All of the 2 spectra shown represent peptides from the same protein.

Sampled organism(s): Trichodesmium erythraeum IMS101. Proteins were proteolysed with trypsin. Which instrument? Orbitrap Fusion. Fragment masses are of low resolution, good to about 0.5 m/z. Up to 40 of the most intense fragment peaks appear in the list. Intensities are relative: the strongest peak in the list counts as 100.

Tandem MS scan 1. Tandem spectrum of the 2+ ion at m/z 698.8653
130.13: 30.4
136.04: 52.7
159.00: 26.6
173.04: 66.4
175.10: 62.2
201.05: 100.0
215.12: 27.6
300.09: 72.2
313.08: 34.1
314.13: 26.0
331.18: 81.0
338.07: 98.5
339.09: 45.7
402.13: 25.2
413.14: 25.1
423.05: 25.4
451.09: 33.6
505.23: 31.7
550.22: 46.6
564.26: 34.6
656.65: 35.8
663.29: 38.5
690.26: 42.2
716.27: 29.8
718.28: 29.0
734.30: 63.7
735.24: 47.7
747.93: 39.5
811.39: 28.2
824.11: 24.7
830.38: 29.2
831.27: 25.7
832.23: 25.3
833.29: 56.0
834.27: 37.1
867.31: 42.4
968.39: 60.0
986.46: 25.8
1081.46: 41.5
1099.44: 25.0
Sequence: (-17.03)-QPELLVAHSYTR 99%
Labelled peaks:
Imm-Y	136.04
y1	175.10
b3	338.07
a4	423.05
b4	451.09
b5	564.26
y5 or b6	663.29
y6-H2O or b7-H2O	716.27
y6	734.30
y7	833.29
y7 13C	834.27

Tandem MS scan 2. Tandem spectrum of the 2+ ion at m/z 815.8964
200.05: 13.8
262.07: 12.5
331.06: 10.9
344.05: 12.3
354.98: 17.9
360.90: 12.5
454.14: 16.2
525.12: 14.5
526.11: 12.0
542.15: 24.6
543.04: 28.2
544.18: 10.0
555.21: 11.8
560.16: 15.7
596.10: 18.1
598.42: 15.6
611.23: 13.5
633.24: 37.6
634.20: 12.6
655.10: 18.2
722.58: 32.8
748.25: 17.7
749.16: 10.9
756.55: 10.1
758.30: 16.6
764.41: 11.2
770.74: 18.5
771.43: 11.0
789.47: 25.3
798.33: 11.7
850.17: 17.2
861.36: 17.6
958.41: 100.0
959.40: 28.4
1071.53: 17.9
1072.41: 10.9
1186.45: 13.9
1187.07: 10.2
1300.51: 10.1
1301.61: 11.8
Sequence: QAMNDLPIDQATASR 99%
Labelled peaks:
b2	200.05
y2	262.07
b3	331.06
b5-H2O	542.15
b5-NH3	543.04
b5-NH3 13C	544.18
b5	560.16
y6	633.24
y6 13C	634.20
y7	748.25
y7 13C	749.16
y8	861.36
y9	958.41
y9 13C	959.40
y10	1071.53
y10 13C	1072.41
y11	1186.45
y12	1300.51

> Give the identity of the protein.
heme oxygenase (biliverdin-producing) (Tery_0335, Q119L5).

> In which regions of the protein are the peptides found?
QPELLVAHSYTR (116-127), QAMNDLPIDQATASR (174-188).

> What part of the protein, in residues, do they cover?
A total of 27 of 239 residues (11%).